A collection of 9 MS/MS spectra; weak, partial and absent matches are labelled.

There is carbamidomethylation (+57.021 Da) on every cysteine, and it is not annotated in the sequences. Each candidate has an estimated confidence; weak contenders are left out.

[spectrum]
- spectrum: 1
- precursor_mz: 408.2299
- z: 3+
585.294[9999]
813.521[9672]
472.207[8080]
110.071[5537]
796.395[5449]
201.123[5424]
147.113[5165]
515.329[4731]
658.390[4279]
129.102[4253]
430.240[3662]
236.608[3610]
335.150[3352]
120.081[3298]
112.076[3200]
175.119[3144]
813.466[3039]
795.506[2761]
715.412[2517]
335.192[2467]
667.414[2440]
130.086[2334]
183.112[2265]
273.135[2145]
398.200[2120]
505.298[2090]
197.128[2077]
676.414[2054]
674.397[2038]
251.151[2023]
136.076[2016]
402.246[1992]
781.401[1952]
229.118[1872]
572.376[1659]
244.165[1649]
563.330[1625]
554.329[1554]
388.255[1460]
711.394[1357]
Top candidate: EVMKDAVLTSK as its M+2 isotope (speculative); TIMRDFGVRK (speculative)
More than one sequence is compatible with the scan.
Assignments, taking the likeliest candidate: 147.113 = y1; 335.192 = y3; 229.118 = b2; 129.102 = y1-H2O; 130.086 = y1-NH3; 715.412 = y7-H2O; 201.123 = a2

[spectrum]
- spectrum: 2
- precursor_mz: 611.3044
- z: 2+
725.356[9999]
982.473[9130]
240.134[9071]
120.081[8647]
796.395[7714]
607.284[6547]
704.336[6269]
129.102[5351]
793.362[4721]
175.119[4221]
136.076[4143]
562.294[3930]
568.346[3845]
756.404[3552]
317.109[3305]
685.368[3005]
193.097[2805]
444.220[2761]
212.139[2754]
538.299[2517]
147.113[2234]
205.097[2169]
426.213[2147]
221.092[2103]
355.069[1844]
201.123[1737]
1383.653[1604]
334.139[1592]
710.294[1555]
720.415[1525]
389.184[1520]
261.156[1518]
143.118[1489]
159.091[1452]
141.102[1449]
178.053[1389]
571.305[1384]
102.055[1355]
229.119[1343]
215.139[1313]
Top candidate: (+26.02)-VNWAYTSAQR (good)
Modifications: an acetaldehyde adduct on the N-terminus
Precursor mass error: +0.3 ppm
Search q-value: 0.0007
Assignments: 175.119 = y1; 562.294 = y5; 725.356 = y6; 796.395 = y7; 982.473 = y8; 240.134 = b2; 426.213 = b3; 444.220 = y4-NH3; 212.139 = a2; 136.076 = imm. Y; 159.091 = imm. W

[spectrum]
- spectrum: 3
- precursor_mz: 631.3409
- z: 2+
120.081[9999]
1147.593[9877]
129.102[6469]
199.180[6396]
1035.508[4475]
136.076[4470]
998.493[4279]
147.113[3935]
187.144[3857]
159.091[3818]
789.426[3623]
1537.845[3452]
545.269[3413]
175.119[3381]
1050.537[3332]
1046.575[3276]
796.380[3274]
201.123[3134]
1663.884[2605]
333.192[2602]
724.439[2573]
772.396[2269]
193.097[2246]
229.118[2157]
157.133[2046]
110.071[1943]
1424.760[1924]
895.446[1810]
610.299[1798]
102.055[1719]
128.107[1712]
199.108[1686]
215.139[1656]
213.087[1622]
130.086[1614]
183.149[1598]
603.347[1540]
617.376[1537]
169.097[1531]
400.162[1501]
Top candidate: IPDNFCILLR as its M+1 isotope (speculative); KNTSNNLRWK as its M+1 isotope (speculative)
More than one sequence is compatible with the scan.
Assignments, taking the likeliest candidate: 175.119 = y1; 1050.537 = y8; 1147.593 = y9; 183.149 = a2; 120.081 = imm. F

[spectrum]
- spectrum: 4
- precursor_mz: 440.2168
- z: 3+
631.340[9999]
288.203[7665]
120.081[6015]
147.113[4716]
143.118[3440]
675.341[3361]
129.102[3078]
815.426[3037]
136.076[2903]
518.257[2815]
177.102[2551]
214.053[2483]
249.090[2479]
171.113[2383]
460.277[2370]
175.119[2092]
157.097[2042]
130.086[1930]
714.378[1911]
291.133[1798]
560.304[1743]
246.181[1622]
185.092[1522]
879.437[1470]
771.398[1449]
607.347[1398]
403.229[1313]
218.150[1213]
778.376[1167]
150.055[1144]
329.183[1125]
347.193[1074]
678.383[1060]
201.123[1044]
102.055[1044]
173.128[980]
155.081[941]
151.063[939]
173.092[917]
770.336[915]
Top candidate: LSYALSHCNPR as its M+1 isotope (speculative)
Assignments: 175.119 = y1; 770.336 = y6; 201.123 = b2; 173.128 = a2; 136.076 = imm. Y

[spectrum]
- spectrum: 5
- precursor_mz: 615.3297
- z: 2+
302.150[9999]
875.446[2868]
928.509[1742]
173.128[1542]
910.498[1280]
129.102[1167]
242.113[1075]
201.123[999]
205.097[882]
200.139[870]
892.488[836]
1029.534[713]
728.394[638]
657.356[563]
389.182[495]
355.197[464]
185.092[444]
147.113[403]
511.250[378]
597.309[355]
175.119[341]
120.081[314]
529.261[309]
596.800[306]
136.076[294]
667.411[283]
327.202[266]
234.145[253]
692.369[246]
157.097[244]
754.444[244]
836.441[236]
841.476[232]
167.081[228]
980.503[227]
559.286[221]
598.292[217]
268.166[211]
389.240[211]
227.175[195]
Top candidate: TVAKPVASSSPW (firm)
Modifications: none
Molecular formula: C56H88N14O17
Precursor mass error: -0.3 ppm
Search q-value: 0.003
Assignments: 205.097 = y1; 302.150 = y2; 389.182 = y3; 1029.534 = y10; 201.123 = b2; 667.411 = b7; 754.444 = b8; 841.476 = b9; 928.509 = b10; 910.498 = b10-H2O; 173.128 = a2; 157.097 = int(SP-CO); 167.081 = int(SP-H2O); 185.092 = int(SP); 200.139 = int(AK); 268.166 = int(PVA); 355.197 = int(PVAS); 529.261 = int(PVASSS)

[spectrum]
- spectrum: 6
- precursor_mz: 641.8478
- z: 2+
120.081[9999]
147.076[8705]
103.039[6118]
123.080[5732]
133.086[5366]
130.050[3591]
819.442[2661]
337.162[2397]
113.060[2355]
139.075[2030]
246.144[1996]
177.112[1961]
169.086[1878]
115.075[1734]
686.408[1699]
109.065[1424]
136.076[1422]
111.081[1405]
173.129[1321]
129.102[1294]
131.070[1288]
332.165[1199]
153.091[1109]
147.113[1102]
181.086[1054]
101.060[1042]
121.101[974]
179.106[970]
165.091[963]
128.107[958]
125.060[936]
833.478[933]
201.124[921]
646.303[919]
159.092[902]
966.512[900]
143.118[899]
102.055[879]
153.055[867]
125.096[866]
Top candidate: LAM(+15.99)VAFLGFAVQ (fair)
Assignments: 147.076 = y1; 246.144 = y2; 332.165 = b3; 819.442 = b8; 966.512 = b9; 130.050 = y1-NH3; 120.081 = imm. F

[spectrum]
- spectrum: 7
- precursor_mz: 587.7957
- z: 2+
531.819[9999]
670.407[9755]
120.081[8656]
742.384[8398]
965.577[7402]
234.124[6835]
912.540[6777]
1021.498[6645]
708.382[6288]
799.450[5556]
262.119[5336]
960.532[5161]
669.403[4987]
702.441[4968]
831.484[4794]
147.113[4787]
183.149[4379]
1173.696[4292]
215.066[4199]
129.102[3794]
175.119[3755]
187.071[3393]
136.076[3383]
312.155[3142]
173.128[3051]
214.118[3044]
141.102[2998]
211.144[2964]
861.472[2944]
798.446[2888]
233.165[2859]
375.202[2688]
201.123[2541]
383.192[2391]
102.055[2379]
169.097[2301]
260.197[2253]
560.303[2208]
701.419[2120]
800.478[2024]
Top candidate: (+42.01)-GDEELDTLIK (fair)
Assignments: 147.113 = y1; 260.197 = y2; 702.441 = y6; 831.484 = y7; 960.532 = y8; 215.066 = b2; 129.102 = y1-H2O; 187.071 = a2; 102.055 = imm. E

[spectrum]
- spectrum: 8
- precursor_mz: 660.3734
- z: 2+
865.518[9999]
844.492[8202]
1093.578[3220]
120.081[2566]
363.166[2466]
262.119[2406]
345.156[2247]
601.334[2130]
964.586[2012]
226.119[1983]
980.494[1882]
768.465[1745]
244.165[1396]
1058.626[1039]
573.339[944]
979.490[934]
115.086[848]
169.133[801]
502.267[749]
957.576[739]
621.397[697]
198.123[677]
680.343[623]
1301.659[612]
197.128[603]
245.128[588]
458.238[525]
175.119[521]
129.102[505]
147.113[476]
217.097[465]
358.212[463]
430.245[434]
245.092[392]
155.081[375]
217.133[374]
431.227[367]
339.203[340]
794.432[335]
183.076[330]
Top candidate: FNTLPFLSGVPK (good)
Modifications: none
Molecular formula: C64H98N14O16
Precursor mass error: +2.8 ppm
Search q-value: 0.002
Assignments: 147.113 = y1; 244.165 = y2; 844.492 = y8; 957.576 = y9; 1058.626 = y10; 262.119 = b2; 363.166 = b3; 129.102 = y1-H2O; 245.092 = b2-NH3; 345.156 = b3-H2O; 458.238 = b4-H2O; 358.212 = int(LPF); 502.267 = int(PFLSG); 601.334 = int(PFLSGV); 120.081 = imm. F

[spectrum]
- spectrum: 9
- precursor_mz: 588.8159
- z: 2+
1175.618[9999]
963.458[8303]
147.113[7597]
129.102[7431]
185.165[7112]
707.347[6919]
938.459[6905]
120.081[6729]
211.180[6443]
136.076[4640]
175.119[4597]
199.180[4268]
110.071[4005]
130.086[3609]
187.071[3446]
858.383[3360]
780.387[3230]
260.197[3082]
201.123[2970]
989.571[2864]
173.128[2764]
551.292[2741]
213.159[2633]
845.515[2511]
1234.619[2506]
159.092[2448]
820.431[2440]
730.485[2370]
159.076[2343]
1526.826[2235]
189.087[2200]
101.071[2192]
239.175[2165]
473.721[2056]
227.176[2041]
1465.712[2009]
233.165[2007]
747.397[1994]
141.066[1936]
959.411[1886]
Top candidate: (+26.02)-LVAAYSDGQVK (speculative)
Assignments: 147.113 = y1; 938.459 = y9; 239.175 = b2; 129.102 = y1-H2O; 130.086 = y1-NH3; 211.180 = a2; 101.071 = imm. Q; 136.076 = imm. Y

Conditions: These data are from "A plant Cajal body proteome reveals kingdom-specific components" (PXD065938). The sample comes from Nicotiana benthamiana. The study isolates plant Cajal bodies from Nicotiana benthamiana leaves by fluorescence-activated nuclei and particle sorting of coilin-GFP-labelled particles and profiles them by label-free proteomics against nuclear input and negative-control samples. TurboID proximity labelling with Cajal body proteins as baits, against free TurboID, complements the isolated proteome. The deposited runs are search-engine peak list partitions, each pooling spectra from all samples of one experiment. Cleaved with trypsin. Charge deconvolution was applied to those fragments whose charge was readable.